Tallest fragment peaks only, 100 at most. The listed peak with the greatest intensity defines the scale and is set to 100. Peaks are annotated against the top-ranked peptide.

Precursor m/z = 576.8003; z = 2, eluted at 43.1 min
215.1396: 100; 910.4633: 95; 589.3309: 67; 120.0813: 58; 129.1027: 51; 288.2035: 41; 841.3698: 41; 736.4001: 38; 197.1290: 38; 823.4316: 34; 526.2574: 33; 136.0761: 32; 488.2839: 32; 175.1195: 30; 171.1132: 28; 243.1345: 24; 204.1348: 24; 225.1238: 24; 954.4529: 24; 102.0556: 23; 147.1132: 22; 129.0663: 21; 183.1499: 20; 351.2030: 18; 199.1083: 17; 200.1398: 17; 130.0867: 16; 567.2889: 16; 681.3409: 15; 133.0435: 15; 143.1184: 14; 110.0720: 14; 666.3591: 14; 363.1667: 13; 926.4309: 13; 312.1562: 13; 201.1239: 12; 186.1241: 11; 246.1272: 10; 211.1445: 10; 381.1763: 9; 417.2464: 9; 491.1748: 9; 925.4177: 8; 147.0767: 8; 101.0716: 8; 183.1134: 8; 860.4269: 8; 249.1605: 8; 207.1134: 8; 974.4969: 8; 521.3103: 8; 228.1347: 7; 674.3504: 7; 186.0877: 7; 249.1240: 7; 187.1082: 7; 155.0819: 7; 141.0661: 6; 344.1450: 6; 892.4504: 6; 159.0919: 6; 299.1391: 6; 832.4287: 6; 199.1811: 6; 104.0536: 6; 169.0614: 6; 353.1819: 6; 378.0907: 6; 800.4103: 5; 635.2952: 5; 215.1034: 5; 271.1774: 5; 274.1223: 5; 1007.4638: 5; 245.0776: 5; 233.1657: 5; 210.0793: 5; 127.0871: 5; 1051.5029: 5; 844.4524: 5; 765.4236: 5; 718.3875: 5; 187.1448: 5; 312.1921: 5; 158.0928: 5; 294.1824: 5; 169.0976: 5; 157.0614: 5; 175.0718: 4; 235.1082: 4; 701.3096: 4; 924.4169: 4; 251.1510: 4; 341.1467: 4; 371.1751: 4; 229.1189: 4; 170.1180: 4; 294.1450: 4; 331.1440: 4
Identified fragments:
- 102.0556: a1
- 120.0813: Imm-F
- 147.0767: int(SS-CO)
- 157.0614: int(SS-H2O)
- 158.0928: y1-NH3
- 175.0718: int(SS)
- 175.1195: y1
- 183.1134: int(LS-H2O)
- 201.1239: int(LS)
- 207.1134: int(SF-CO)
- 215.1396: a2
- 225.1238: b2-H2O
- 235.1082: int(SF)
- 243.1345: b2
- 249.1240: int(FT)
- 271.1774: y2-NH3
- 288.2035: y2
- 312.1562: b3-H2O
- 417.2464: y3
- 488.2839: y4
- 589.3309: y5
- 718.3875: y6-H2O
- 736.4001: y6
- 823.4316: y7
- 892.4504: y8-H2O
- 910.4633: y8
Proposed peptides: {"ELSSFTAEIR": "high"}
Modifications: none
Calculated mass: 1151.5823 Da
Explained intensity: 45%
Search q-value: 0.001

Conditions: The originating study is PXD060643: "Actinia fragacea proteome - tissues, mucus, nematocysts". The sample originates from Actinia fragacea. Experimental condition: extract: SDT buffer protein extract, trypsin digest. Protease used: trypsin. The measurements used Q Exactive HF as the mass spectrometer and HCD for fragmentation.